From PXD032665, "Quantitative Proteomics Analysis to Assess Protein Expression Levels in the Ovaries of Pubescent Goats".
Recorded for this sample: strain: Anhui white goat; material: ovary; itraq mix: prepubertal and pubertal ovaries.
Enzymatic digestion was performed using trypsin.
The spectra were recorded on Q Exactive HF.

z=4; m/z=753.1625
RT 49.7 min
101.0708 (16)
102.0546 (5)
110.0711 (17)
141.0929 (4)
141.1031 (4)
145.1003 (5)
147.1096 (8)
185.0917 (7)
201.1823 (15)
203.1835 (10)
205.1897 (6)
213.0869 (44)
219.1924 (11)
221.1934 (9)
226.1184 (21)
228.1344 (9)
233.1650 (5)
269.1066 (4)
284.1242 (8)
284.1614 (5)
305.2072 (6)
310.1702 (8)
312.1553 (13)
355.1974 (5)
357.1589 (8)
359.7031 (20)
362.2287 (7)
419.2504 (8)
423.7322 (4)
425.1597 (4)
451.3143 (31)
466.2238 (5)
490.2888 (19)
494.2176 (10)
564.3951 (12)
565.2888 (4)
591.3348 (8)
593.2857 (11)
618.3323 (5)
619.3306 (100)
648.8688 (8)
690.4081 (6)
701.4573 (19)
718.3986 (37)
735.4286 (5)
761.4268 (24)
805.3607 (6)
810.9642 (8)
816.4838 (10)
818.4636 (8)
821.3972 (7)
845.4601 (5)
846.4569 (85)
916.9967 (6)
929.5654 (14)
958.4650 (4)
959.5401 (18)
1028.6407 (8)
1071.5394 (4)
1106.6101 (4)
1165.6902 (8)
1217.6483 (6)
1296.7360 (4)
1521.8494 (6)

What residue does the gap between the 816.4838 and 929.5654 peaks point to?
The gap equals 113.0816 and corresponds to leucine or isoleucine (L/I), which has a residue mass of 113.0841.

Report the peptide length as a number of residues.
It contains 22 residues.

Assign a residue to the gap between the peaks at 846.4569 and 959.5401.
The two peaks differ by 113.0832; this matches leucine or isoleucine (L/I), residue mass 113.0841.

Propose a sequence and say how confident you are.
[iTRAQ8plex]-GGAEVQIFAPDVPQMHVIDHIK[iTRAQ8plex]
Match probability: 0.99
Other contenders: none in contention

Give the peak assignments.
101.0708 (imm. Q), 102.0546 (imm. E), 110.0711 (imm. H), 185.0917 (PD-CO internal), 213.0869 (PD internal), 226.1184 (PQ internal), 228.1344 (VQ internal), 269.1066 (MH internal), 284.1242 (APD internal), 312.1553 (PDV internal), 357.1589 (PQM internal), 362.2287 (b1), 419.2504 (b2), 451.3143 (y1), 490.2888 (b3), 494.2176 (PQMH internal), 564.3951 (y2), 591.3348 (a4), 593.2857 (PQMHV internal), 619.3306 (b4), 648.8688 (y8 2+), 690.4081 (a5), 701.4573 (y3), 718.3986 (b5), 761.4268 (y10 2+), 810.9642 (y11 2+), 816.4838 (y4), 818.4636 (a6), 846.4569 (b6), 916.9967 (y13 2+), 929.5654 (y5), 959.5401 (b7), 1028.6407 (y6), 1106.6101 (b8), 1165.6902 (y7), 1296.7360 (y8), 1521.8494 (y10)

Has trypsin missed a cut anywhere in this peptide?
Missed cleavages: none.

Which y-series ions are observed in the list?
y1, y2, y3, y4, y5, y6, y7, y8, y10, y11 and y13.